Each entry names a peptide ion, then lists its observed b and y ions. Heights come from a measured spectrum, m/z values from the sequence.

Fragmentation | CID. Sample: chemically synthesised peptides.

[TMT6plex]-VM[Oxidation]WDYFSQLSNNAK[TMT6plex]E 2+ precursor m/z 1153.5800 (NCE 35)
(505.32 | 22) = y_2
(576.36 | 11) = y_3
(690.40 | 11) = y_4
(777.38 | 44) = b_4
(804.44 | 22) = y_5
(891.47 | 56) = y_6
(940.44 | 11) = b_5
(1004.56 | 33) = y_7
(1080.05 | 44) = b_14 2+
(1087.51 | 22) = b_6
(1132.62 | 11) = y_8
(1219.65 | 44) = y_9
(1302.60 | 11) = b_8
(1366.72 | 33) = y_10
(1415.69 | 22) = b_9
(1529.78 | 100) = y_11
(1644.81 | 22) = y_12

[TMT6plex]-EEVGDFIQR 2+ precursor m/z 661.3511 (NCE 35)
(359.21 | 9) = b_1
(416.26 | 2) = y_3
(488.26 | 18) = b_2
(563.33 | 98) = y_4
(587.32 | 10) = b_3
(644.35 | 4) = b_4
(678.36 | 2) = y_5
(735.38 | 11) = y_6
(759.37 | 100) = b_5
(834.45 | 18) = y_7
(906.44 | 20) = b_6
(963.49 | 12) = y_8
(1019.52 | 16) = b_7
(1147.58 | 16) = b_8

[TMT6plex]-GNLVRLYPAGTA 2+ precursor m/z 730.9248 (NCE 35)
(248.12 | 2) = y_3
(287.19 | 6) = b_1
(401.23 | 16) = b_2
(416.21 | 52) = y_5
(424.73 | 4) = y_8 2+
(441.79 | 12) = b_6 2+
(514.32 | 30) = b_3
(523.32 | 47) = b_7 2+
(571.85 | 26) = b_8 2+
(579.28 | 20) = y_6
(587.83 | 2) = y_11 2+
(607.37 | 63) = b_9 2+
(613.39 | 28) = b_4
(635.88 | 71) = b_10 2+
(686.40 | 100) = b_11 2+
(692.36 | 4) = y_7
(769.49 | 13) = b_5
(848.46 | 14) = y_8
(882.57 | 16) = b_6
(947.53 | 20) = y_9
(1045.64 | 70) = b_7
(1060.61 | 12) = y_10
(1142.69 | 2) = b_8
(1174.66 | 10) = y_11
(1213.73 | 10) = b_9
(1270.75 | 9) = b_10

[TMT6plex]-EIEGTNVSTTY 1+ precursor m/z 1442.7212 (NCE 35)
(472.30 | 8) = b_2
(601.34 | 32) = b_3
(658.36 | 10) = b_4
(759.41 | 18) = b_5
(873.45 | 72) = b_6
(971.43 | 3) = y_9
(972.52 | 100) = b_7
(1059.55 | 42) = b_8
(1084.52 | 2) = y_10
(1160.60 | 28) = b_9
(1261.65 | 38) = b_10

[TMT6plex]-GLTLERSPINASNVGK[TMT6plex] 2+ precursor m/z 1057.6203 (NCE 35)
(376.28 | 100) = y_1
(400.28 | 11) = b_2
(433.30 | 71) = y_2
(501.32 | 17) = b_3
(532.37 | 23) = y_3
(542.32 | 3) = b_8 2+
(614.41 | 20) = b_4
(646.41 | 26) = y_4
(655.89 | 11) = b_10 2+
(686.40 | 83) = y_11 2+
(691.40 | 3) = b_11 2+
(733.44 | 46) = y_5
(734.92 | 11) = b_12 2+
(743.45 | 66) = b_5
(750.92 | 3) = y_12 2+
(791.94 | 23) = b_13 2+
(804.48 | 43) = y_6
(807.46 | 20) = y_13 2+
(841.48 | 26) = b_14 2+
(857.99 | 40) = y_14 2+
(869.99 | 14) = b_15 2+
(899.55 | 43) = b_6
(914.53 | 37) = y_15 2+
(918.52 | 43) = y_7
(986.58 | 26) = b_7
(1031.60 | 49) = y_8
(1083.64 | 6) = b_8
(1128.66 | 69) = y_9
(1196.72 | 34) = b_9
(1215.69 | 51) = y_10
(1310.76 | 23) = b_10
(1371.79 | 71) = y_11
(1381.80 | 29) = b_11
(1468.83 | 26) = b_12
(1500.83 | 14) = y_12
(1582.88 | 31) = b_13
(1613.92 | 11) = y_13
(1681.94 | 54) = b_14
(1714.96 | 11) = y_14
(1738.96 | 31) = b_15
(1828.05 | 6) = y_15

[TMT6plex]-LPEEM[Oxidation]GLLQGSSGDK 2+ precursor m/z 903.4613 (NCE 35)
(343.25 | 100) = b_1
(550.25 | 50) = y_6
(569.35 | 25) = b_3
(678.31 | 25) = y_7
(698.39 | 25) = b_4
(732.34 | 50) = y_14 2+
(791.39 | 50) = y_8
(845.43 | 50) = b_5
(1015.53 | 50) = b_7
(1128.62 | 50) = b_8
(1256.68 | 25) = b_9
(1400.73 | 75) = b_11
(1463.67 | 75) = y_14

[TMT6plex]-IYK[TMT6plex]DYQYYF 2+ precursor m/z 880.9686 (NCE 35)
(329.15 | 2) = y_2
(343.25 | 5) = b_1
(489.80 | 57) = b_4 2+
(492.21 | 2) = y_3
(506.32 | 3) = b_2
(571.34 | 10) = b_5 2+
(628.31 | 2) = y_7 2+
(635.37 | 57) = b_6 2+
(716.90 | 86) = b_7 2+
(783.33 | 2) = y_5
(798.43 | 100) = b_8 2+
(863.58 | 16) = b_3
(978.60 | 22) = b_4
(1141.67 | 5) = b_5
(1255.62 | 4) = y_7
(1269.72 | 6) = b_6
(1418.68 | 9) = y_8
(1432.79 | 3) = b_7

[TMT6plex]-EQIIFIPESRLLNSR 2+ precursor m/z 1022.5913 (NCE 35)
(359.21 | 15) = b_1
(376.19 | 9) = y_3
(423.25 | 1) = y_7 2+
(487.27 | 37) = b_2
(489.28 | 5) = y_4
(536.30 | 1) = y_9 2+
(592.84 | 1) = y_10 2+
(600.36 | 45) = b_3
(602.36 | 12) = y_5
(666.38 | 2) = y_11 2+
(713.44 | 54) = b_4
(721.91 | 6) = b_10 2+
(722.92 | 4) = y_12 2+
(758.46 | 3) = y_6
(778.46 | 2) = b_11 2+
(779.46 | 3) = y_13 2+
(835.00 | 27) = b_12 2+
(843.49 | 95) = y_14 2+
(845.50 | 48) = y_7
(860.51 | 89) = b_5
(892.02 | 7) = b_13 2+
(935.54 | 38) = b_14 2+
(973.59 | 100) = b_6
(974.54 | 29) = y_8
(1070.64 | 2) = b_7
(1071.59 | 32) = y_9
(1184.67 | 9) = y_10
(1199.69 | 36) = b_8
(1286.72 | 1) = b_9
(1331.74 | 15) = y_11
(1442.82 | 7) = b_10
(1444.83 | 11) = y_12
(1555.90 | 3) = b_11
(1557.91 | 3) = y_13
(1668.99 | 11) = b_12
(1685.97 | 7) = y_14
(1783.03 | 6) = b_13
(1870.06 | 12) = b_14

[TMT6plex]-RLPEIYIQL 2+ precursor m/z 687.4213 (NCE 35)
(260.16 | 2) = y_2
(363.23 | 6) = b_4 2+
(386.27 | 3) = b_1
(419.77 | 4) = b_5 2+
(499.36 | 2) = b_2
(501.30 | 28) = b_6 2+
(557.84 | 23) = b_7 2+
(621.87 | 100) = b_8 2+
(725.45 | 6) = b_4
(838.53 | 8) = b_5
(875.49 | 2) = y_7
(1001.60 | 14) = b_6
(1114.68 | 19) = b_7

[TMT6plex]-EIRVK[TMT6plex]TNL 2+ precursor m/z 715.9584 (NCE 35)
(359.21 | 7) = b_1
(472.30 | 4) = b_2
(480.31 | 12) = y_6 2+
(536.86 | 100) = y_7 2+
(542.87 | 8) = b_5 2+
(593.39 | 5) = b_6 2+
(628.40 | 16) = b_3
(650.41 | 61) = b_7 2+
(704.45 | 4) = y_4
(803.52 | 8) = y_5
(959.62 | 3) = y_6
(1072.70 | 7) = y_7

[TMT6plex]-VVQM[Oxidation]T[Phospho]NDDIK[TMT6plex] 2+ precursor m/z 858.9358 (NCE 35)
(329.24 | 15) = b_1
(376.28 | 52) = y_1
(428.31 | 24) = b_2
(489.36 | 100) = y_2
(556.37 | 17) = b_3
(604.39 | 47) = y_3
(645.29 | 5) = y_8 2+
(694.82 | 8) = y_9 2+
(703.40 | 10) = b_4
(719.41 | 5) = y_4
(833.46 | 53) = y_5
(884.42 | 2) = b_5
(998.46 | 3) = b_6
(1014.47 | 3) = y_6
(1113.48 | 31) = b_7
(1161.51 | 5) = y_7
(1228.51 | 38) = b_8
(1341.60 | 13) = b_9
(1388.63 | 11) = y_9

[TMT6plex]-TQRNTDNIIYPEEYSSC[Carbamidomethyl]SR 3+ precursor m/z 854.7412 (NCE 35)
(308.19 | 2) = b_3 2+
(331.22 | 1) = b_1
(415.74 | 1) = b_5 2+
(422.18 | 2) = y_3
(459.28 | 3) = b_2
(473.25 | 41) = b_6 2+
(509.21 | 5) = y_4
(530.27 | 33) = b_7 2+
(557.73 | 19) = y_9 2+
(586.81 | 71) = b_8 2+
(596.25 | 9) = y_5
(615.38 | 2) = b_3
(639.26 | 10) = y_10 2+
(643.36 | 100) = b_9 2+
(724.89 | 86) = b_10 2+
(729.42 | 2) = b_4
(752.34 | 2) = y_12 2+
(759.31 | 26) = y_6
(773.41 | 9) = b_11 2+
(809.36 | 4) = y_13 2+
(830.47 | 4) = b_5
(837.94 | 11) = b_12 2+
(888.35 | 23) = y_7
(902.46 | 13) = b_13 2+
(917.40 | 1) = y_15 2+
(945.50 | 4) = b_6
(983.99 | 5) = b_14 2+
(1017.39 | 15) = y_8
(1027.51 | 3) = b_15 2+
(1052.47 | 4) = y_17 2+
(1059.54 | 7) = b_7
(1071.02 | 1) = b_16 2+
(1114.45 | 88) = y_9
(1116.50 | 9) = y_18 2+
(1151.04 | 5) = b_17 2+
(1172.62 | 10) = b_8
(1194.55 | 7) = b_18 2+
(1277.51 | 35) = y_10
(1285.71 | 13) = b_9
(1390.59 | 7) = y_11
(1448.77 | 13) = b_10
(1503.68 | 2) = y_12
(1545.82 | 1) = b_11
(1617.72 | 10) = y_13

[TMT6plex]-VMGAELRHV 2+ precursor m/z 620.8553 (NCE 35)
(255.15 | 12) = y_2
(329.24 | 22) = b_1
(411.25 | 3) = y_3
(456.74 | 1) = y_8 2+
(460.28 | 13) = b_2
(493.79 | 100) = b_7 2+
(517.30 | 7) = b_3
(524.33 | 76) = y_4
(562.32 | 41) = b_8 2+
(588.34 | 20) = b_4
(653.37 | 3) = y_5
(717.38 | 89) = b_5
(724.41 | 4) = y_6
(781.43 | 17) = y_7
(830.46 | 14) = b_6
(912.47 | 38) = y_8
(986.57 | 16) = b_7